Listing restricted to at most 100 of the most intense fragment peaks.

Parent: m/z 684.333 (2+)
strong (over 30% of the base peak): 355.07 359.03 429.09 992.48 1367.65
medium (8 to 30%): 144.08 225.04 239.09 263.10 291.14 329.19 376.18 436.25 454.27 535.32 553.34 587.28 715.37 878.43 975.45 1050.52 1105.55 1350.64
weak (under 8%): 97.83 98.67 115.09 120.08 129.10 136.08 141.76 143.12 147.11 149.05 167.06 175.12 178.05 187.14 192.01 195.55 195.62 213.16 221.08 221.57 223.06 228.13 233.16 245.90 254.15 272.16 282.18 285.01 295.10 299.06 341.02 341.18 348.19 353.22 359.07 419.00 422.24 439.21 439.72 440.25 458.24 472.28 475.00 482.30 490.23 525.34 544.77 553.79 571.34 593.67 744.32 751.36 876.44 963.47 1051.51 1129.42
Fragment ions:
  175.12 y1
  329.19 y3
  458.24 y4
  587.28 y5
  715.37 y6
  878.43 y7
  439.72 y7 2+
  992.48 y8
  263.10 b2
  376.18 b3
  490.23 b4
  975.45 y8-NH3
  544.77 y9-NH3 2+
  348.19 a3
  1367.65 precursor
  136.08 immonium Y
Leading candidate: (fo)-YALNYKEEGPR
Estimated confidence: 85%
Other contenders: something else, 15%
Modified residues: formylation on the N-terminus; Calculated mass: 1366.6517 Da; Matched intensity: 39%; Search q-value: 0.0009; Protein match: S1/P1 Nuclease (SAMN05444388_110104, A0A1M5SRC4); Taxon: Flavobacterium johnsoniae; Observed mass: 1366.651 Da; Order taken from the database: Y1-A2, G9-P10

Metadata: Sampled organism(s): Flavobacterium johnsoniae. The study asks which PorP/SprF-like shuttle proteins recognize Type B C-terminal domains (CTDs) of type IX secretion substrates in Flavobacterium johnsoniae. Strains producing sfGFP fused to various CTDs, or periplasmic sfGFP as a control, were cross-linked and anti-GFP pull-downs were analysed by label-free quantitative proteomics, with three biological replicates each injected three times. Sample conditions: strain: CJ1827 (streptomycin-resistant derivative of ATCC 17061); material: cell lysate; medium: Casitone Yeast Extract (CYE); extract: anti-GFP co-immunoprecipitation after DSSO cross-linking. The protease here was trypsin. Instrument | Q Exactive Plus. Peaks come from MaxQuant's processed lists, in which most multiply charged fragments are given as 1+.